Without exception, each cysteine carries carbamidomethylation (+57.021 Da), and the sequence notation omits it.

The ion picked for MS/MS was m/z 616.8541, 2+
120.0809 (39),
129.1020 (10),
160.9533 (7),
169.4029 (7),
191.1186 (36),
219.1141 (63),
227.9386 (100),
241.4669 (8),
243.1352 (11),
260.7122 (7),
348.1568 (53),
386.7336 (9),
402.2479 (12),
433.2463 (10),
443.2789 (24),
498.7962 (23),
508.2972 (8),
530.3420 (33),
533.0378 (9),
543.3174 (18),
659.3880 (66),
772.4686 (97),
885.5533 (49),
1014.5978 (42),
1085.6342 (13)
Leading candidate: FAEIIEKNLR - 99%
Modifications: none
Molecular formula: C56H93N15O16
Monoisotopic mass: 1231.6925 Da
Error: +1.0 ppm
Cleavages seen: 7 of 9
Source protein: Cytosol aminopeptidase (LAP3, G5APR2)
Location: 215-224
Order not shown by the fragments: N8-R10
What each peak is: 772.4686 (y6), 659.3880 (y5), 219.1141 (b2), 348.1568 (b3), 885.5533 (y7), 1014.5978 (y8), 120.0809 (imm F), 191.1186 (a2), 530.3420 (y4), 443.2789 (y7^2), 498.7962 (y8-H2O^2), 543.3174 (y9^2), 1085.6342 (y9), 402.2479 (y3), 243.1352 (int. EI), 386.7336 (y6^2)

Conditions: Species in the dataset: Mus musculus and Heterocephalus glaber. Conditions of this sample: extract: in-gel tryptic digest. The digesting enzyme was trypsin. Fragmentation was carried out by HCD, with Orbitrap Exploris 480 as the instrument.